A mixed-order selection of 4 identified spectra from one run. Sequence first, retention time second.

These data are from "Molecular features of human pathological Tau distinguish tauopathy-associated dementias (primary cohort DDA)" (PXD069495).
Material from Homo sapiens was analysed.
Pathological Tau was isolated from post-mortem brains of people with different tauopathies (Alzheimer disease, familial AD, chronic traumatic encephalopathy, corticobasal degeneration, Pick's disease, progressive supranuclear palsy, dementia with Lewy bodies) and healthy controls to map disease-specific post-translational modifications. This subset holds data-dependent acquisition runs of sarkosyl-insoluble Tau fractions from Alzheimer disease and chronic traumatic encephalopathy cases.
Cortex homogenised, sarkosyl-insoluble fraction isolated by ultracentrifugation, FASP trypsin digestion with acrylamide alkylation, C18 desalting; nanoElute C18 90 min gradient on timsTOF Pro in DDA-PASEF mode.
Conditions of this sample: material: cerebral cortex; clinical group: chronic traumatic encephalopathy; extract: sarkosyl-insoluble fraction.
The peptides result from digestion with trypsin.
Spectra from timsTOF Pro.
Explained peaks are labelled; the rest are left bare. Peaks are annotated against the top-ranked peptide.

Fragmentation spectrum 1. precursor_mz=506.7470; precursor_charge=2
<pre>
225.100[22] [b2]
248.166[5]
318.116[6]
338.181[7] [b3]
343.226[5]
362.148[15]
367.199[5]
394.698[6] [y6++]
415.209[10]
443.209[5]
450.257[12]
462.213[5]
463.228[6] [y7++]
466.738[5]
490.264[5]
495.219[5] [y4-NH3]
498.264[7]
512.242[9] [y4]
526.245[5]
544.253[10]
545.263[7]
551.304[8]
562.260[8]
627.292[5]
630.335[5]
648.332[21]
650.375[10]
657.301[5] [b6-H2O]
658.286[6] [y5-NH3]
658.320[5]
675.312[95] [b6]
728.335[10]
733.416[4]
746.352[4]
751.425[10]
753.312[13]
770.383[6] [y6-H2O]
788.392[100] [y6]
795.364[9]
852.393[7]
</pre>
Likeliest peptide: SHIYSSYR, 0.98
RT: 3.8 min

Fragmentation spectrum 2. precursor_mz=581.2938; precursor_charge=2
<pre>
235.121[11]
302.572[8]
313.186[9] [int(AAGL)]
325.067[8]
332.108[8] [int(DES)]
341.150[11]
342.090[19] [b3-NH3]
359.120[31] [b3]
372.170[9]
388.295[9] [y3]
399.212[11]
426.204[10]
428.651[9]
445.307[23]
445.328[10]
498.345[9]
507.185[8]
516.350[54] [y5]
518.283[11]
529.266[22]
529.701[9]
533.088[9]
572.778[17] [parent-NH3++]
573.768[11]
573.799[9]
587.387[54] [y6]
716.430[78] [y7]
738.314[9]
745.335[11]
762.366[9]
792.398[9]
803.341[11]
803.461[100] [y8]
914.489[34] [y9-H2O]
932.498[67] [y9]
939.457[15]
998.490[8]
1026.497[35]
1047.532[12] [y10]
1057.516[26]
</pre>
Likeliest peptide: NDESEAAGLKK, 0.99
RT: 35.0 min

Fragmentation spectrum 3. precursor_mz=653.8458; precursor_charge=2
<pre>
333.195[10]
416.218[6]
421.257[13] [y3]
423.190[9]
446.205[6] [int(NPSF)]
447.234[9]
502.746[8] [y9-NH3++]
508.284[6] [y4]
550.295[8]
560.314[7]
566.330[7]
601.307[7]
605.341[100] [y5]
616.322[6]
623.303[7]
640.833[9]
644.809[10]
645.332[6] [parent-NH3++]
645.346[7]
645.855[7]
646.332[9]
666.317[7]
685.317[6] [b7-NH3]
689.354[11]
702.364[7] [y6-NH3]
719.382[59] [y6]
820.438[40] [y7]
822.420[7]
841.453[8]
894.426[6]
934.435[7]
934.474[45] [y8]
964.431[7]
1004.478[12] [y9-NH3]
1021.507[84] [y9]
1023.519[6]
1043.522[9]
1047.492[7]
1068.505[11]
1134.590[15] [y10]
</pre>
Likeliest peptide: ATLSNTNPSFVR, 0.99
RT: 37.0 min

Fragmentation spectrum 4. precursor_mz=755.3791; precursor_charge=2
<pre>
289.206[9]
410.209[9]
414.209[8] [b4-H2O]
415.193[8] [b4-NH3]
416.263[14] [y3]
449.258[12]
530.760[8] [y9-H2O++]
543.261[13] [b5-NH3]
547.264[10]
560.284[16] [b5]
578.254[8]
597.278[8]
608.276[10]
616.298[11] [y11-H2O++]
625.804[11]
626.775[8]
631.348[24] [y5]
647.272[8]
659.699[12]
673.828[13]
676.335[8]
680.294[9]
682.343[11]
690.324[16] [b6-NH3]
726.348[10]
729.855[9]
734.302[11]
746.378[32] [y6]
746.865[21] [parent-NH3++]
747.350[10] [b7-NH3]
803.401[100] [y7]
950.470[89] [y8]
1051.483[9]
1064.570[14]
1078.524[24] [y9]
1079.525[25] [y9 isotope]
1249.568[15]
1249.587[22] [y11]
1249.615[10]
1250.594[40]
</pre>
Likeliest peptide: FLGNQFGDSQQLR, 0.99
RT: 51.2 min